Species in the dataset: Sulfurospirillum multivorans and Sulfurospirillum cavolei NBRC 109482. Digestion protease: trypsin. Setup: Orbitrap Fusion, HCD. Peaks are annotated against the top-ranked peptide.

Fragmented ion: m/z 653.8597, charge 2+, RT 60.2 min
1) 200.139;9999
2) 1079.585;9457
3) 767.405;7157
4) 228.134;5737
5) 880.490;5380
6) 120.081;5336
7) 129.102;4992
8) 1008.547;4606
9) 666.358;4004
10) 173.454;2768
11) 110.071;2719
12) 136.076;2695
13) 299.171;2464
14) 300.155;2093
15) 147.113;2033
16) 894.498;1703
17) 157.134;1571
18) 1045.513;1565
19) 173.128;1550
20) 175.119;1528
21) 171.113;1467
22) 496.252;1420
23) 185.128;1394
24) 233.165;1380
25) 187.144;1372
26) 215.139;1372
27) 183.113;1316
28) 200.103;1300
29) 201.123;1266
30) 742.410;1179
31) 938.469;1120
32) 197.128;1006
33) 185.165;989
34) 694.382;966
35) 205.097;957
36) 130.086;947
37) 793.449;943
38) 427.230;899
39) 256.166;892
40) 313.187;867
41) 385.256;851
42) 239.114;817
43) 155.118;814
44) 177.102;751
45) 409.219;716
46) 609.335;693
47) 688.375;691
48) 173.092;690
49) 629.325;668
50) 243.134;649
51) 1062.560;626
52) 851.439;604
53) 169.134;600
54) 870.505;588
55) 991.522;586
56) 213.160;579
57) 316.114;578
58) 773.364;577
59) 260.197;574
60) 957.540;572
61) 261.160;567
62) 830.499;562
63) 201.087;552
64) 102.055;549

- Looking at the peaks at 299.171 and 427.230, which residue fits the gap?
  With a residue mass of 128.059, glutamine (Q) matches the gap of 128.059.

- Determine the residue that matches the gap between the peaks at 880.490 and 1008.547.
  A residue mass of 128.059, that of glutamine (Q), matches the observed gap of 128.057.

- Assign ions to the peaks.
  175.119 → y1 +R
409.219 → y3 +SF
496.252 → y4 +S
609.335 → y5 +L
666.358 → y6 +G
767.405 → y7 +T
880.490 → y8 +L
1008.547 → y9 +Q
1079.585 → y10 +A
228.134 → b2 +NI
299.171 → b3 +A
427.230 → b4 +Q
991.522 → y9-NH3
1062.560 → y10-NH3
793.449 → b8-H2O
200.139 → a2
157.134 → int. IA-CO
171.113 → int. GL
173.128 → int. LS-CO
183.113 → int. LS-H2O
185.128 → int. IA
187.144 → int. LT-CO
197.128 → int. LT-H2O
200.103 → int. AQ
201.123 → int. LS
215.139 → int. LT
313.187 → int. IAQ
120.081 → immonium F

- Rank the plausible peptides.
  NIAQLTGLSSFR
Probability: 99%
Runners-up: none

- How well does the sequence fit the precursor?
  By calculation the m/z is 653.8593, which means an error of +0.6 ppm.